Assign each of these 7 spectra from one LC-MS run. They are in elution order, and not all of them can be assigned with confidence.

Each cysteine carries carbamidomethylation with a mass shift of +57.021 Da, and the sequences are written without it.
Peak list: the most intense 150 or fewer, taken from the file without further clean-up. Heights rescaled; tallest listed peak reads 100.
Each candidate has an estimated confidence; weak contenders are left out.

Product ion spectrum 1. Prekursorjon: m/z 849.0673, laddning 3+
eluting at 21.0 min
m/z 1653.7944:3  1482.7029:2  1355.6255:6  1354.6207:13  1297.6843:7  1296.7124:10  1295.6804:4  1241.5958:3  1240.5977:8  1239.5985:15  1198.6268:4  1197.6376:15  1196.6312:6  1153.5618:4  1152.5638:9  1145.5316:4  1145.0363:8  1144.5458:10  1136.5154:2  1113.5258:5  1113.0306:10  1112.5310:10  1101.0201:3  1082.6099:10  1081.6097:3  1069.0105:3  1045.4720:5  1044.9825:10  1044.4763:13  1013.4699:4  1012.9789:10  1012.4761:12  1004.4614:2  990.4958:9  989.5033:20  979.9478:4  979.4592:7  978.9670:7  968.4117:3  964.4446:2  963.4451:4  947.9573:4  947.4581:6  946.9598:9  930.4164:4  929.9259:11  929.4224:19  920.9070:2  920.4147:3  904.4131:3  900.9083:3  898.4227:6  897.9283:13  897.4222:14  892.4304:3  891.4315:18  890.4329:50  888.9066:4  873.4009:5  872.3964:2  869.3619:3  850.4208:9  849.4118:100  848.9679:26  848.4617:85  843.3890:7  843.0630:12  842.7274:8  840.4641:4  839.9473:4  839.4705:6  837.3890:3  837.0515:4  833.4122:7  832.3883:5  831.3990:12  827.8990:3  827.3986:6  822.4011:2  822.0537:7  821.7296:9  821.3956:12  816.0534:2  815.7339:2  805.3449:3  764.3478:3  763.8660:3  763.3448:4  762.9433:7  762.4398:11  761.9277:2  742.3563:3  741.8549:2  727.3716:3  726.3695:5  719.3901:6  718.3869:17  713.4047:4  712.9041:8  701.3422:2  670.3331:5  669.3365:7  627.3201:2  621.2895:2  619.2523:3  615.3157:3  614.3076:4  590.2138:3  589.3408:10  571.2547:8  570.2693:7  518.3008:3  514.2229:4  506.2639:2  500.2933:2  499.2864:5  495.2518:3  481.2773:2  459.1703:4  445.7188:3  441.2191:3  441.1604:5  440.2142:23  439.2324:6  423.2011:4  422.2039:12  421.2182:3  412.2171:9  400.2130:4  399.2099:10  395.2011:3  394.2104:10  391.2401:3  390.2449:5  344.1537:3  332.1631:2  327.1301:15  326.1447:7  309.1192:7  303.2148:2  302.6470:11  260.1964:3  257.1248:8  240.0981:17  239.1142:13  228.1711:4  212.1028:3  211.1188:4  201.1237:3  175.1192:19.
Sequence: QQSIMVGM[Oxidation]GNKDSYVGDEAQSKR selected as M+1 [99%]
Modified residues: oxidation on M8; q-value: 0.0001; Source protein: Actin cytoplasmic A3 (EmuJ_000407200, A0A068XX95); Species: Echinococcus multilocularis
Fragment ions:
y1: 175.1192
y2: 303.2148
y3: 390.2449
y4: 518.3008
y5: 589.3408
y6: 718.3869
y7: 833.4122
y8: 890.4329
y8^2: 445.7188
y9: 989.5033
y9^2: 495.2518
y10: 1152.5638
y11: 1239.5985
y12: 1354.6207
y13: 1482.7029
y13^2: 741.8549
y15: 1653.7944
y15^2: 827.3986
y16^2: 900.9083
y17^2: 929.4224
y18^2: 978.9670
y19^2: 1044.4763
y20^2: 1101.0201
y21^2: 1144.5458
b2: 257.1248
b3: 344.1537
y4-H2O: 500.2933
y17-CH4SO^2: 897.4222
y17-H2O^2: 920.4147
y18-CH4SO^2: 946.9598
y19-CH4SO^2: 1012.4761
y21-CH4SO^2: 1112.5310
b2-H2O: 239.1142
b2-NH3: 240.0981
b3-H2O: 326.1447
b3-NH3: 327.1301
b4-H2O: 439.2324
b4-NH3: 440.2142
b5-H2O: 570.2693
b5-NH3: 571.2547
b6-H2O: 669.3365
b7-H2O: 726.3695
b8-H2O: 873.4009
b12-CH4SO: 1241.5958
parent-H2O^3: 842.7274
int SI: 201.1237
int SIM: 332.1631
b4-NH3+i: 441.2191
y6+i: 719.3901
b7-H2O+i: 727.3716
y13^2+i: 742.3563
y15^2+i: 827.8990
parent-H2O^3+i: 843.0630
y8+i: 891.4315
y8+2i: 892.4304
y17-CH4SO^2+i: 897.9283
y17-CH4SO^2+2i: 898.4227
y17^2+i: 929.9259
y18-CH4SO^2+i: 947.4581
y18-CH4SO^2+2i: 947.9573
y19-CH4SO^2+i: 1012.9789
y19^2+i: 1044.9825
y21-CH4SO^2+i: 1113.0306
y21-CH4SO^2+2i: 1113.5258
y10+i: 1153.5618
y11+i: 1240.5977
y12+i: 1355.6255

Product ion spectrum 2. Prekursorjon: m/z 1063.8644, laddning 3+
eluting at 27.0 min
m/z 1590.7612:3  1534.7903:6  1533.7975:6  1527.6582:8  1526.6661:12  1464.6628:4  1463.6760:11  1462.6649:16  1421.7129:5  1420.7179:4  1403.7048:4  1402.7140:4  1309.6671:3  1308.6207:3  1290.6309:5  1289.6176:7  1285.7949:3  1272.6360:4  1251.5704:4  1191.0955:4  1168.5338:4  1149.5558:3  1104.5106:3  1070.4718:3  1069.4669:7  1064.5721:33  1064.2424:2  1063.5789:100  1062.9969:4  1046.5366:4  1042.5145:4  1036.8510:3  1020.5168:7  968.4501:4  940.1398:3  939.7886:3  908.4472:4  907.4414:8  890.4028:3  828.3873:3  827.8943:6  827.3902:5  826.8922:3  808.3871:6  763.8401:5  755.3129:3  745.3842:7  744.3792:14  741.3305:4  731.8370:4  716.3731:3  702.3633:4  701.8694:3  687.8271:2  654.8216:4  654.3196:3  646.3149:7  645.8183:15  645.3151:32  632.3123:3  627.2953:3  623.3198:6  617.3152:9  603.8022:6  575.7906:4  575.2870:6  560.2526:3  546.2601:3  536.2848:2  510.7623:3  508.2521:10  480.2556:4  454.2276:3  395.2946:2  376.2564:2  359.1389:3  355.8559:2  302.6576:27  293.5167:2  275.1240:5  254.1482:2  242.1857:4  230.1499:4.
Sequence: ALADHHVYLEGTLLKPNM[Oxidation]VTCGQSCTKK selected as M+2 [99%]
Modified residues: oxidation on M18; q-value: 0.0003
Fragment ions:
y3: 376.2564
y4: 536.2848
y5: 623.3198
y7: 808.3871
y9: 1069.4669
y10: 1168.5338
y13: 1526.6661
y13^2: 763.8401
y14^2: 827.8943
b5: 508.2521
b6: 645.3151
b7: 744.3792
b8: 907.4414
b8^2: 454.2276
b9: 1020.5168
b9^2: 510.7623
b10: 1149.5558
b10^2: 575.2870
b11^2: 603.8022
b12^2: 654.3196
b13: 1420.7179
b14: 1533.7975
y13-CH4SO: 1462.6649
y13-CH4SO^2: 731.8370
y13-NH3^2: 755.3129
y14-CH4SO: 1590.7612
b6-H2O: 627.2953
b12-H2O: 1289.6176
b13-H2O: 1402.7140
b13-H2O^2: 701.8694
a5: 480.2556
a6: 617.3152
int TK: 230.1499
int LK: 242.1857
int HH: 275.1240
int PNM[Oxidation]: 359.1389
b10^2+i: 575.7906
b6+i: 646.3149
b12^2+i: 654.8216
b7+i: 745.3842
b8+i: 908.4472
y9+i: 1070.4718
b12-H2O+i: 1290.6309
b13+i: 1421.7129
y13-CH4SO+i: 1463.6760
y13+i: 1527.6582
b14+i: 1534.7903

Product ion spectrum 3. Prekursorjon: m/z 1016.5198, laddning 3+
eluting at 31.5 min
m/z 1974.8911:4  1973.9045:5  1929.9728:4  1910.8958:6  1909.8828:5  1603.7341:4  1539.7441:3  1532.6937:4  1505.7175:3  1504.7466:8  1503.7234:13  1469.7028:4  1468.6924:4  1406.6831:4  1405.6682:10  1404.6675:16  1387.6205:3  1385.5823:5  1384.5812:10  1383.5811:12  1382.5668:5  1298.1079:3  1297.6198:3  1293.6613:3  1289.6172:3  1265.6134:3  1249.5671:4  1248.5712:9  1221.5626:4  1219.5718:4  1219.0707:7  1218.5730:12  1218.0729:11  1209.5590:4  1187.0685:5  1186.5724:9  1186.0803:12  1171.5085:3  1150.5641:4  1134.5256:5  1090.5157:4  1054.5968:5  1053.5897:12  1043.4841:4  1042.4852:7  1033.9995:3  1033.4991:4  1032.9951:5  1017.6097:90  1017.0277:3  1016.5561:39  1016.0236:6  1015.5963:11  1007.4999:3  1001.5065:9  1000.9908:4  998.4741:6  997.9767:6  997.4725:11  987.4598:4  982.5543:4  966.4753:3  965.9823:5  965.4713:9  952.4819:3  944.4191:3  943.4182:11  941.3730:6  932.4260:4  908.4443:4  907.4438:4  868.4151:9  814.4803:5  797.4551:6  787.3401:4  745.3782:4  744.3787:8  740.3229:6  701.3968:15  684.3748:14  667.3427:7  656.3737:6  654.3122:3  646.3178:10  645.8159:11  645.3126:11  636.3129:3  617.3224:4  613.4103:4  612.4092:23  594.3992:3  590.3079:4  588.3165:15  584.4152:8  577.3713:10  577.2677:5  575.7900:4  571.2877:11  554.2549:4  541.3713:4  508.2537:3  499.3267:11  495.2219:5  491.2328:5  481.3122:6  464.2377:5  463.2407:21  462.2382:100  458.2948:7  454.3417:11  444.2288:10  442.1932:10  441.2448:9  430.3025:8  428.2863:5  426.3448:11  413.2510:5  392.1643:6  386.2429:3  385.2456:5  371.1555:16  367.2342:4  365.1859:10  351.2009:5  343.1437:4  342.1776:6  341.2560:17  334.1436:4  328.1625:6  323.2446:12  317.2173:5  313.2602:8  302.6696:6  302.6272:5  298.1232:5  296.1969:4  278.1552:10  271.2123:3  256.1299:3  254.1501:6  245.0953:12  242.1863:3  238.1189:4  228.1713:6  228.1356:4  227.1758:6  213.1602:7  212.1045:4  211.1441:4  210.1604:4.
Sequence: KVIISAPSADAPM[Oxidation]FVVGVNHEKYDPSMK selected as M+1 [99%]
Modified residues: oxidation on M13; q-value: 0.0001; Source protein: Glyceraldehyde-3-phosphate dehydrogenase (EmuJ_000254600, A0A087W2E9); Species: Echinococcus multilocularis
Fragment ions:
y2: 278.1552
y3: 365.1859
y4: 462.2382
y5: 577.2677
y6: 740.3229
y7: 868.4151
y8: 997.4725
y9: 1134.5256
y10: 1248.5712
y12: 1404.6675
y13: 1503.7234
y18^2: 1032.9951
y19^2: 1090.5157
y22^2: 1218.0729
b2: 228.1713
b3: 341.2560
b4: 454.3417
b5: 541.3713
b6: 612.4092
b10: 982.5543
b11: 1053.5897
y4-H2O: 444.2288
y12-NH3: 1387.6205
y22-CH4SO^2: 1186.0803
y22-NH3^2: 1209.5590
b2-H2O: 210.1604
b2-NH3: 211.1441
b3-H2O: 323.2446
b6-H2O: 594.3992
a3: 313.2602
a4: 426.3448
a6: 584.4152
int VI: 213.1602
int II: 227.1758
int SAP-H2O: 238.1189
int PM[Oxidation]: 245.0953
int SAP: 256.1299
int PSAD: 371.1555
int IISA: 385.2456
int PM[Oxidation]F: 392.1643
int PSADA: 442.1932
int PM[Oxidation]FV: 491.2328
y4+i: 463.2407
b6+i: 613.4103
y8+i: 998.4741
y18^2+i: 1033.4991
y18^2+2i: 1033.9995
b11+i: 1054.5968
y22-CH4SO^2+i: 1186.5724
y22-CH4SO^2+2i: 1187.0685
y22^2+i: 1218.5730
y22^2+2i: 1219.0707
y22^2+3i: 1219.5718
y10+i: 1249.5671
y12+i: 1405.6682
y12+2i: 1406.6831

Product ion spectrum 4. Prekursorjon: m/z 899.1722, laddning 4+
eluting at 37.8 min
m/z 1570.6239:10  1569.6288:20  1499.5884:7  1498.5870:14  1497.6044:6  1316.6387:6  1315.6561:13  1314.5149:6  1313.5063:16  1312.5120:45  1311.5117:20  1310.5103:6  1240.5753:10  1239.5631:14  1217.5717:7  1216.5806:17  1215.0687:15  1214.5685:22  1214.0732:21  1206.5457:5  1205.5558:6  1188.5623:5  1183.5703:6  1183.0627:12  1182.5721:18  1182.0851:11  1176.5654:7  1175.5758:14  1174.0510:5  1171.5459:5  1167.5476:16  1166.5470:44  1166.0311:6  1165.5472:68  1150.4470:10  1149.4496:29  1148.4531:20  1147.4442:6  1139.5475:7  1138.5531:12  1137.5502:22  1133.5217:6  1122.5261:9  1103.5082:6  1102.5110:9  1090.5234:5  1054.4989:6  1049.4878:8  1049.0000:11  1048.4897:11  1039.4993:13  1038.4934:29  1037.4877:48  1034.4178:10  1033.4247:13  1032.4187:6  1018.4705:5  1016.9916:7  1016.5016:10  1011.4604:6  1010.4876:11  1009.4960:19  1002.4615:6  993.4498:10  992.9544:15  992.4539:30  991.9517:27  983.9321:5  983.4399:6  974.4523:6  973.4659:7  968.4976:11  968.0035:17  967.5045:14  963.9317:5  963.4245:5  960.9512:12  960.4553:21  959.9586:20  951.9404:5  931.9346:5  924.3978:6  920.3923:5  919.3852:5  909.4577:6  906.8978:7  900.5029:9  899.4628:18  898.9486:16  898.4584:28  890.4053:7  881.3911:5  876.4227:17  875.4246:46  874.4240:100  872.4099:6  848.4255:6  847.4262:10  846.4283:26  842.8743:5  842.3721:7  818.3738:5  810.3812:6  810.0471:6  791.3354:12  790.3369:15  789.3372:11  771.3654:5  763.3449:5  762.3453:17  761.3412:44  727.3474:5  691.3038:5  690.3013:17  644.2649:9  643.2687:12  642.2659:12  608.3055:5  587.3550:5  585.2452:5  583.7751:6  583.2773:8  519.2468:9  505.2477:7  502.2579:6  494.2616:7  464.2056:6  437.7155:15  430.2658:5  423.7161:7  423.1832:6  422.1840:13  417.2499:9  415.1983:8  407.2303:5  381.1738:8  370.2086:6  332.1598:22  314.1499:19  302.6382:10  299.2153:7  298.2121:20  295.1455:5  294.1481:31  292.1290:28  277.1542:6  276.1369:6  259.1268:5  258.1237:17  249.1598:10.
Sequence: FRCPEALYQPSFLGLECNGIHETTYNSIM[Oxidation]K selected as M+2 [99%]
Modified residues: oxidation on M29; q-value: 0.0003
Fragment ions:
y2: 294.1481
y3: 407.2303
y4: 494.2616
y5: 608.3055
y6: 771.3654
y7: 872.4099
y8: 973.4659
y9: 1102.5110
y10: 1239.5631
y14^2: 842.3721
y15^2: 906.8978
y17^2: 991.9517
y18^2: 1048.4897
y21^2: 1214.0732
b3: 464.2056
b5: 690.3013
b6: 761.3412
b6^2: 381.1738
b7: 874.4240
b7^2: 437.7155
b8: 1037.4877
b8^2: 519.2468
b9: 1165.5472
b9^2: 583.2773
y2-H2O: 276.1369
y4-CH4SO: 430.2658
y10-CH4SO: 1175.5758
y14-CH4SO^2: 810.3812
y17-NH3^2: 983.4399
a7: 846.4283
a8: 1009.4960
a9: 1137.5502
int PSF-H2O: 314.1499
int PSF: 332.1598
b9^2+i: 583.7751
b5+i: 691.3038
b6+i: 762.3453
b6+2i: 763.3449
y14^2+i: 842.8743
a7+i: 847.4262
a7+2i: 848.4255
b7+i: 875.4246
b7+2i: 876.4227
y17^2+i: 992.4539
y17^2+2i: 992.9544
y17^2+3i: 993.4498
b8+i: 1038.4934
b8+2i: 1039.4993
y18^2+i: 1049.0000
y9+i: 1103.5082
a9+i: 1138.5531
a9+2i: 1139.5475
b9+i: 1166.5470
b9+2i: 1167.5476
y21^2+i: 1214.5685
y21^2+2i: 1215.0687
y10+i: 1240.5753

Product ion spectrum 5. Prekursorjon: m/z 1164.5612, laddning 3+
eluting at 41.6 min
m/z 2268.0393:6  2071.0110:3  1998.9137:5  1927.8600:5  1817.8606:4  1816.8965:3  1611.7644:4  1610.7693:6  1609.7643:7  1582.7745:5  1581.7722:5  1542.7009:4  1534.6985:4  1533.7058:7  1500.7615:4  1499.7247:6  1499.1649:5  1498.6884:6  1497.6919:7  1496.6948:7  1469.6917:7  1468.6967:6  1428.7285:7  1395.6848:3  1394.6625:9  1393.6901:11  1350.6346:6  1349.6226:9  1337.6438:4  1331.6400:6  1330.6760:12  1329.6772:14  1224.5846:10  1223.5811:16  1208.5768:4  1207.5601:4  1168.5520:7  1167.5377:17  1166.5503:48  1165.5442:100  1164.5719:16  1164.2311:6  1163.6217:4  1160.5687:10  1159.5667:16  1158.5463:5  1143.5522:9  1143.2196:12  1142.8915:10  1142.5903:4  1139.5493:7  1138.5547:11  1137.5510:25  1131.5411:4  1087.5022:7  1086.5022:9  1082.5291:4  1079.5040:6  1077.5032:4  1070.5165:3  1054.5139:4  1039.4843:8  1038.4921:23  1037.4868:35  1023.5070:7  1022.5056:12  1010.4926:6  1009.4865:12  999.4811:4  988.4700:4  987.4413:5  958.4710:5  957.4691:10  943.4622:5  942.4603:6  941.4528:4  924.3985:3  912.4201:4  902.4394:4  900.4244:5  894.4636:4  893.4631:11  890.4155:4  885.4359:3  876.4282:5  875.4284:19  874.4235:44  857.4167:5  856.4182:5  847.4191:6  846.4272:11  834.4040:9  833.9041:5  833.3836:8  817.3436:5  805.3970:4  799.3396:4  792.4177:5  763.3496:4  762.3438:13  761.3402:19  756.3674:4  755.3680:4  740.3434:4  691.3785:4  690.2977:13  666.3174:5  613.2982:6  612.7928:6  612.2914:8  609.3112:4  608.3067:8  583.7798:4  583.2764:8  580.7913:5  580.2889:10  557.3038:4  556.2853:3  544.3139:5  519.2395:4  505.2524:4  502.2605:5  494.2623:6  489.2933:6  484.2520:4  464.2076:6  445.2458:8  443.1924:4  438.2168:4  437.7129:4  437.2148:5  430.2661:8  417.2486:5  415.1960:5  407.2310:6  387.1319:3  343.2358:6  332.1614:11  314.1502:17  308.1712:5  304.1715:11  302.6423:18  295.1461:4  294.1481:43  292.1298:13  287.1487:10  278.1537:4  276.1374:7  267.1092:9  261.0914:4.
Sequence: FRCPEALYQPSFLGMEAVGIHETTFNSIM[Oxidation]K selected as M+2 [99%]
Modified residues: oxidation on M29; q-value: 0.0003; Source protein: Actin cytoplasmic type 5 (EmuJ_000036300, A0A087VX00); Species: Echinococcus multilocularis
Fragment ions:
y2: 294.1481
y3: 407.2310
y4: 494.2623
y5: 608.3067
y6: 755.3680
y7: 856.4182
y8: 957.4691
y9: 1086.5022
y10: 1223.5811
y10^2: 612.2914
y12: 1393.6901
y16^2: 912.4201
b2: 304.1715
b3: 464.2076
b5: 690.2977
b6: 761.3402
b7: 874.4235
b8: 1037.4868
b8^2: 519.2395
b9^2: 583.2764
b11: 1349.6226
b12: 1496.6948
b13: 1609.7643
b13^2: 805.3970
b14^2: 833.9041
b17^2: 999.4811
b19^2: 1077.5032
y2-H2O: 276.1374
y3-CH4SO: 343.2358
y4-CH4SO: 430.2661
y6-CH4SO: 691.3785
y7-CH4SO: 792.4177
y10-CH4SO: 1159.5667
y10-CH4SO^2: 580.2889
y12-CH4SO: 1329.6772
y17-CH4SO: 1816.8965
y18-H2O^2: 988.4700
b2-NH3: 287.1487
b11-H2O: 1331.6400
b11-H2O^2: 666.3174
b12-NH3^2: 740.3434
b15-H2O^2: 890.4155
b27-NH3^2: 1533.7058
a7: 846.4272
a8: 1009.4865
a12: 1468.6967
int ME: 261.0914
int HE: 267.1092
int YQ: 292.1298
int GIH: 308.1712
int PSF-H2O: 314.1502
int PSF: 332.1614
int CPE: 387.1319
int GIHE: 437.2148
int PSFL: 445.2458
y10-CH4SO^2+i: 580.7913
b9^2+i: 583.7798
y5+i: 609.3112
y10^2+i: 612.7928
y10^2+2i: 613.2982
y6+i: 756.3674
b6+i: 762.3438
b6+2i: 763.3496
b14^2+i: 834.4040
y7+i: 857.4167
b7+i: 875.4284
b7+2i: 876.4282
y8+i: 958.4710
a8+i: 1010.4926
b8+i: 1038.4921
y9+i: 1087.5022
y10-CH4SO+i: 1160.5687
y10+i: 1224.5846
y12-CH4SO+i: 1330.6760
b11+i: 1350.6346
a12+i: 1469.6917
b12+i: 1497.6919
b12+2i: 1498.6884
b13+i: 1610.7693
b13+2i: 1611.7644

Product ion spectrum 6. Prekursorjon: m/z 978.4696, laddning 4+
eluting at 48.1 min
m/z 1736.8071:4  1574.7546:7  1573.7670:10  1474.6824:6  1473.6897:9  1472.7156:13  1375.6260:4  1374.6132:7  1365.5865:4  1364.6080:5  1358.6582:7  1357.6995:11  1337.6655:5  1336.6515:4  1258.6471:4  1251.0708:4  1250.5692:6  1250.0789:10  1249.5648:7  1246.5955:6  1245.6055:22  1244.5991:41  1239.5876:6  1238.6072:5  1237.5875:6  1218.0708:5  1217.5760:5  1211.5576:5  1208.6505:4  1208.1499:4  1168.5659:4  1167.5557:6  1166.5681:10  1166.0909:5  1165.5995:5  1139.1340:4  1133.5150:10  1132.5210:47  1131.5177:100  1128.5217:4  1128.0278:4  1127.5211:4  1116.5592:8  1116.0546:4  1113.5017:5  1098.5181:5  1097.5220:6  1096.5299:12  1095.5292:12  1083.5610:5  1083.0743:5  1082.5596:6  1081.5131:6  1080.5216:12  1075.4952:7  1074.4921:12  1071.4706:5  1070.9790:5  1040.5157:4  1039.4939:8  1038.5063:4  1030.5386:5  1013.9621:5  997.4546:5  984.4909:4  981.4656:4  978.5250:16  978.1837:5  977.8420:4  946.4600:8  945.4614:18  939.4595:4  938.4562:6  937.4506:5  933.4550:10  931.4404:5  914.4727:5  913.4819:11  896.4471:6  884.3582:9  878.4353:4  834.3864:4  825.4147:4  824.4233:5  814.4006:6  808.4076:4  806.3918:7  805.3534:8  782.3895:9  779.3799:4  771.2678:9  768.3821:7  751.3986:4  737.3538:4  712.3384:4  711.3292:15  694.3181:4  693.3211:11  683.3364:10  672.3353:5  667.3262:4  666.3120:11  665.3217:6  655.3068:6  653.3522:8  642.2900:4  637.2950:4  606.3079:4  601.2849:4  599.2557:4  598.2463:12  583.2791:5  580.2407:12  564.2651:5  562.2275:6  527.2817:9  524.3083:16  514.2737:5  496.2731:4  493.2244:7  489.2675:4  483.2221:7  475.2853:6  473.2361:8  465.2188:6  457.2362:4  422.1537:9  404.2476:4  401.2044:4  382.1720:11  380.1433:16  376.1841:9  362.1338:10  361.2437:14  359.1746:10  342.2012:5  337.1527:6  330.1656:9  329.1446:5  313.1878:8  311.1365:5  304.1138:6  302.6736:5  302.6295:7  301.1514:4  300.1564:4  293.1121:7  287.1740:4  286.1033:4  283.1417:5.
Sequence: AAVASNSVNVVAVN[Deamidated]DPFIDLEYM[Oxidation]VYMFKYDSAHGR selected as M+1 [75%]; or AAVASNSVNVVAVNDPFIDLEYM[Oxidation]VYMFKYDSAHGR selected as M+2 [10%]
Fragment ions for the leading candidate:
y6: 642.2900
y7: 805.3534
y8: 933.4550
y9: 1080.5216
y10: 1211.5576
y11: 1374.6132
y12: 1473.6897
y12^2: 737.3538
y17^2: 1070.9790
y18^2: 1127.5211
y20^2: 1249.5648
y22^2: 1364.6080
b4: 313.1878
b7: 601.2849
b9: 814.4006
b10: 913.4819
y20-CH4SO^2: 1217.5760
b7-H2O: 583.2791
b8-NH3: 683.3364
b10-NH3: 896.4471
b13-NH3: 1165.5995
y18^2+i: 1128.0278
y18^2+2i: 1128.5217
y20-CH4SO^2+i: 1218.0708
y11+i: 1375.6260
y12+i: 1474.6824

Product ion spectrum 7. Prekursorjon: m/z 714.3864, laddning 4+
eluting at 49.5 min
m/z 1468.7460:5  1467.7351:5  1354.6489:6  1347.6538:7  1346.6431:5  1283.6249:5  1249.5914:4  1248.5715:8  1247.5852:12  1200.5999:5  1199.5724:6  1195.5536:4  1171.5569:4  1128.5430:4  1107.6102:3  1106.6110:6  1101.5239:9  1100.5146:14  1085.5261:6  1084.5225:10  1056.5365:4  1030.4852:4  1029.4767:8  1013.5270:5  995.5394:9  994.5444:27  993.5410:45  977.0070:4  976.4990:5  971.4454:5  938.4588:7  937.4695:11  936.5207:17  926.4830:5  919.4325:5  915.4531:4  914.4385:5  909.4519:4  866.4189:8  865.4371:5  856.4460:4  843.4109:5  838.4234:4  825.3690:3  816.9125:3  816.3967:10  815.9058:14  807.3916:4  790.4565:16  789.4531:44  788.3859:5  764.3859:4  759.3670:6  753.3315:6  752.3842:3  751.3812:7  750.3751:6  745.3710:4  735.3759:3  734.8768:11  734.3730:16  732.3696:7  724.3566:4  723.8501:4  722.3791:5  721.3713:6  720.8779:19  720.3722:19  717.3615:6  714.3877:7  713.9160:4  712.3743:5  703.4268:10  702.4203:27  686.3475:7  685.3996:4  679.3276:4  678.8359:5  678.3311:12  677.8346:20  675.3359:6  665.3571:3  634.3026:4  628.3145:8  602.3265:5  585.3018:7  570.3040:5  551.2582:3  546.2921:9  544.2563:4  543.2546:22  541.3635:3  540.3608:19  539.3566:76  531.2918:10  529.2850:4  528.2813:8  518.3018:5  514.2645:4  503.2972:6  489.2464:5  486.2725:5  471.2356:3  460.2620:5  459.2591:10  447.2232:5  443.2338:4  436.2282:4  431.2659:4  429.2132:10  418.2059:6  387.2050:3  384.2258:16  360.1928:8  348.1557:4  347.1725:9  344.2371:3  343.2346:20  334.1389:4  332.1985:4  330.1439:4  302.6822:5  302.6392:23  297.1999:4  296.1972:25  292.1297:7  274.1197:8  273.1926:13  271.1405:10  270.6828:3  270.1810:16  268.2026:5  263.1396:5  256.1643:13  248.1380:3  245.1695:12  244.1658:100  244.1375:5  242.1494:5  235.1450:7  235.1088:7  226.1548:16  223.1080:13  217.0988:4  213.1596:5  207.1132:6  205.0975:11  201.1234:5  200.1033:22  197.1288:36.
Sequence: LAAQFADAM[Oxidation]LQHGIYVIGFSYPVVPK selected as M+3 [85%]
Modified residues: oxidation on M9; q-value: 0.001; Source protein: 2 amino 3 ketobutyrate coenzyme A ligase (EmuJ_000107200, A0A087VY86); Species: Echinococcus multilocularis
Fragment ions:
y2: 244.1658
y3: 343.2346
y5: 539.3566
y5^2: 270.1810
y6: 702.4203
y7: 789.4531
y8: 936.5207
y9: 993.5410
y10: 1106.6110
y19^3: 712.3743
b3: 256.1643
b4: 384.2258
b5: 531.2918
b6: 602.3265
b7: 717.3615
b8: 788.3859
y2-H2O: 226.1548
y6-NH3: 685.3996
b5-NH3: 514.2645
b6-NH3: 585.3018
a5: 503.2972
int AAQ: 271.1405
int GFS-H2O: 274.1197
int GFS: 292.1297
int PVV: 296.1972
int SYP-H2O: 330.1439
int FAD: 334.1389
int AQF: 347.1725
int SYP: 348.1557
int YPV: 360.1928
int AAQF: 418.2059
int LQHG: 436.2282
int SYPV: 447.2232
int YPVV: 459.2591
int HGIY: 471.2356
y2+i: 245.1695
y5^2+i: 270.6828
int PVV+i: 297.1999
y3+i: 344.2371
int YPVV+i: 460.2620
y5+i: 540.3608
y5+2i: 541.3635
y6+i: 703.4268
y7+i: 790.4565
y9+i: 994.5444
y9+2i: 995.5394
y10+i: 1107.6102

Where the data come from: Species: Echinococcus multilocularis. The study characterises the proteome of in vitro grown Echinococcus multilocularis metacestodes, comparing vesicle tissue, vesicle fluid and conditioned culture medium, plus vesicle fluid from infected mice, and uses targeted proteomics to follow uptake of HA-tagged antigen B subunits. The sample: material: metacestode vesicle tissue; method: nanoLC C18, Q Exactive, data-dependent label-free. Digest: trypsin. Fragmented by HCD.